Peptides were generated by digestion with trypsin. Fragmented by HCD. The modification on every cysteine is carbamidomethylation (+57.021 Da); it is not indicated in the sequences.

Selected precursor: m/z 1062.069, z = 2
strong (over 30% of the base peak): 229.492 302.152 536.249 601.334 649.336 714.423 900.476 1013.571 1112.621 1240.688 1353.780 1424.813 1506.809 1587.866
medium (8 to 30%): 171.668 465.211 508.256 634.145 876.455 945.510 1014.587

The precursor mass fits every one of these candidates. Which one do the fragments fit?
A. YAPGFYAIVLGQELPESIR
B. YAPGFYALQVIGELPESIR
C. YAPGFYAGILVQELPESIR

The answer is B. Matched ions (b and y): 7 for A, 10 for B and 6 for C.

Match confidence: 0.99
Fragment annotation: y5 (601.334) | y6 (714.423) | y8 (900.476) | y9 (1013.571) | y10 (1112.621) | y11 (1240.688) | y12 (1353.780) | y13 (1424.813) | y14 (1587.866) | b5 (536.249) | a5 (508.256) | internal-PGF (302.152) | internal-PGFY (465.211) | internal-PGFYAL (649.336)